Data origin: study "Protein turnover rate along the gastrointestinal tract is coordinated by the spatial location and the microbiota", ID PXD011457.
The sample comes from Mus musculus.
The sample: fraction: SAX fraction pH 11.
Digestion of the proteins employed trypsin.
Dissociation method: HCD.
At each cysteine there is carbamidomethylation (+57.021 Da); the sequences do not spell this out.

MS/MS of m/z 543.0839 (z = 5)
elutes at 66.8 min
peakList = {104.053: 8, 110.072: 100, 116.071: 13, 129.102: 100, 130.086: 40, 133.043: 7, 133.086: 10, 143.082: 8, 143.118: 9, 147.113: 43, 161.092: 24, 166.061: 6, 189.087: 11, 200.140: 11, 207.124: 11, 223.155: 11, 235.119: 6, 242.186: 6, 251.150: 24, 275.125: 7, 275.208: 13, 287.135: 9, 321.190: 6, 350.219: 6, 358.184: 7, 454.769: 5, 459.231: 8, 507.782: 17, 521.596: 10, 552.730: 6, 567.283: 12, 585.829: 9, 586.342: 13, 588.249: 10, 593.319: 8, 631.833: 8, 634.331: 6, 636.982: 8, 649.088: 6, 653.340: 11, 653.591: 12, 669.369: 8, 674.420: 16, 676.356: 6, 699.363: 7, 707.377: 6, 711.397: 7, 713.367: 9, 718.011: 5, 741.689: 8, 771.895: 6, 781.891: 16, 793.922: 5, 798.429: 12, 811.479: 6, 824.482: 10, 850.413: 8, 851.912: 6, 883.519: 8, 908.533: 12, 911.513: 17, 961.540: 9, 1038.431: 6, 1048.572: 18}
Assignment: TSNRPLMVIHHLDECPHSQALKK
Estimated probability: 99%
Elemental formula: C116H191N37O34S2
Monoisotopic mass: 2710.3796 Da
Precursor error: +1.3 ppm
Backbone bonds with an ion: 11 of 22
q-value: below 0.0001
From protein: Anterior gradient protein 2 homolog (Agr2, O88312)
Protein's organism: Mus musculus
Measured neutral mass: 2710.383 Da
Order not fixed by the main ion series: T1-S2, N3-R4, P5-L6, M7-I9, L12-C15, S18-L21
Assigned peaks: Imm-H at 110.072; y1-18 at 129.102; y1 at 147.113; y1-17 at 130.086; int. IH at 251.150; a2 at 161.092; y13^2 at 781.891; y6 at 674.420; y2 at 275.208; y8 at 908.533; y14^3 at 567.283; b2 at 189.087; int. IH-28 at 223.155; int. PH-28 at 207.124; y13^3 at 521.596; y12^2 at 713.367; int. SQA at 287.135; y14^2 at 850.413; b4 at 459.231; Imm-M at 104.053; b6 at 669.369; int. HH at 275.125; Imm-C(cam) at 133.043; int. SNR at 358.184; int. PHSQAL at 634.331; int. PH at 235.119; y7 at 811.479; int. VIH at 350.219; int. LK at 242.186; y8^2 at 454.769